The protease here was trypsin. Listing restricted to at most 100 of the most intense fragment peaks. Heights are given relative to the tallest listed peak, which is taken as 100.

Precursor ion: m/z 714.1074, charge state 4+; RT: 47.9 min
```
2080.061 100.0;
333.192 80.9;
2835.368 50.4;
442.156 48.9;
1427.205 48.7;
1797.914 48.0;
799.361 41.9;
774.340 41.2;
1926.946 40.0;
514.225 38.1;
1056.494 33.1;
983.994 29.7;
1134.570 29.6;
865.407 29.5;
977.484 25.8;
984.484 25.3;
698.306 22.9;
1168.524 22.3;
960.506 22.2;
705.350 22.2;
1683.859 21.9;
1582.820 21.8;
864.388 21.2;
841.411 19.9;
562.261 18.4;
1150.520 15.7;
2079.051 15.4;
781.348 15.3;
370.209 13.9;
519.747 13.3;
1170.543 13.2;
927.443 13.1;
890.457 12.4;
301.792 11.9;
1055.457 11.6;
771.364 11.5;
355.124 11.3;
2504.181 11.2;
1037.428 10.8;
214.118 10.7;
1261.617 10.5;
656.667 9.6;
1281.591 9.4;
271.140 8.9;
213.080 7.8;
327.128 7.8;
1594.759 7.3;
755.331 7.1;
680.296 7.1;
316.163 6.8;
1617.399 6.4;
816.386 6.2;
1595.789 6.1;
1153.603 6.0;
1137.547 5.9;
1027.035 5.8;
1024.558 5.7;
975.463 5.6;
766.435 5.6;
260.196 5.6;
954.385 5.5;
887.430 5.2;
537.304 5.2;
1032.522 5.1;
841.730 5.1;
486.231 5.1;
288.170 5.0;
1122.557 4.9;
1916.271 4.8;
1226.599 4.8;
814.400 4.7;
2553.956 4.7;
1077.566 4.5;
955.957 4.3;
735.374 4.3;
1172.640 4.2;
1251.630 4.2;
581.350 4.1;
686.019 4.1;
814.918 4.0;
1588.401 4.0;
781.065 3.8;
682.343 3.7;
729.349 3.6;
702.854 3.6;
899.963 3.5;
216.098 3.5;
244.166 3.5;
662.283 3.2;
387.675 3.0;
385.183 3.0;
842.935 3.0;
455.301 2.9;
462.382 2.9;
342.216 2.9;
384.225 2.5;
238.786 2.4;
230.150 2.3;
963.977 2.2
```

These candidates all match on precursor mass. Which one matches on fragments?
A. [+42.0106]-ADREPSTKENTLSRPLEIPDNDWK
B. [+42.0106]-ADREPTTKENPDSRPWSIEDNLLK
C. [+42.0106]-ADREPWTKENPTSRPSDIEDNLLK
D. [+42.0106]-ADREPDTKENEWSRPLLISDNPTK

The answer is A.

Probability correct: 0.99
Identified fragments: 216.098: y3-NH3++, 230.150: internal-TK, 316.163: y2-NH3+, 327.128: internal-PDN, 333.192: y2+, 385.183: b3+, 387.675: y6++, 442.156: internal-PDND, 486.231: a4+, 514.225: b4+, 519.747: b9-H2O++, 562.261: y4+, 680.296: b6-H2O+, 698.306: b6+, 735.374: y12++, 771.364: a7+, 774.340: y6+, 781.348: b7-H2O+, 799.361: b7+, 814.400: b14++, 887.430: y7+, 890.457: y15-H2O++, 927.443: b8+, 963.977: y16++, 983.994: b17++, 1056.494: b9+, 1170.543: b10+, 1226.599: y10+, 1427.205: p++, 1582.820: y13+, 1683.859: y14+, 1797.914: y15+, 1926.946: y16+, 2080.061: b18+, 2504.181: b22-NH3+